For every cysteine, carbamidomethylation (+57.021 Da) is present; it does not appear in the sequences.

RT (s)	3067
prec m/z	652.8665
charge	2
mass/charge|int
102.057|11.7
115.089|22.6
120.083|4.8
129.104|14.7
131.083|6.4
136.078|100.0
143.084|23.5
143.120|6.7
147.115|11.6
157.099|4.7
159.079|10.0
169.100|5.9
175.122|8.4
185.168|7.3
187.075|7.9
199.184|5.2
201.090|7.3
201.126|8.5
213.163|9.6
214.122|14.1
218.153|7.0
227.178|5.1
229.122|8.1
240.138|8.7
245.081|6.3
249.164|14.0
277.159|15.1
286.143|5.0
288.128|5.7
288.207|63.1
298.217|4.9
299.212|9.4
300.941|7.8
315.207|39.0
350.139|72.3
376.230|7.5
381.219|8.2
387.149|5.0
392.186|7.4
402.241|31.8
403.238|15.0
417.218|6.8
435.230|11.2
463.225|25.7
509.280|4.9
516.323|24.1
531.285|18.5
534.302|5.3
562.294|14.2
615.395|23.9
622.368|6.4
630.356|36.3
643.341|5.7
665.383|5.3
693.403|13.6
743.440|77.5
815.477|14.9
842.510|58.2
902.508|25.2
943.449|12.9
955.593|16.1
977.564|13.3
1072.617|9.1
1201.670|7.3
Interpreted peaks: 136.078 imm. Y, 743.440 y7, 350.139 b3, 842.510 y8, 315.207 y3, 630.356 y6, 402.241 y4, 463.225 b4, 531.285 y5, 955.593 y9, 277.159 internal-YL, 129.104 y1-H2O, 562.294 b5, 249.164 internal-YL-CO, 102.057 imm. E, 147.115 y1, 435.230 a4, 159.079 a2, 213.163 internal-LV, 201.126 y2-NH3, 229.122 internal-VE, 187.075 b2, 376.230 internal-YLV, 392.186 internal-DYL, 185.168 internal-LV-CO, 218.153 y2, 169.100 internal-PA, 534.302 a5
Matches:
1. ADYLVIVESPAK, probability 99%
Monoisotopic mass: 1303.7024 Da | Mass error: +12.3 ppm | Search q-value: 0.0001 | Protein: DNA topoisomerase 1 (topA, A0A1D2KVS2) | Protein positions: 2-13 | Observed mass: 1303.718 Da | Order not shown by the fragments: A1-D2
Probably co-isolated: AAEDLEKEGISAEVIDLR, charge 3, m/z 653.35; its peaks: 143.084 b2, 175.122 y1, 288.207 y2, 403.238 y3, 516.323 y4, 615.395 y5, 815.477 y7, 902.508 y8, 943.449 b9, 1072.617 y10

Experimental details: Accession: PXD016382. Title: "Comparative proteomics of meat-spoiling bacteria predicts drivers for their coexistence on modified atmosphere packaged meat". The sample: material: bacterial cells; medium: meat simulation medium; time: exponential growth phase. Proteins were cut into peptides with trypsin. Data were collected with HCD fragmentation on Q Exactive HF-X.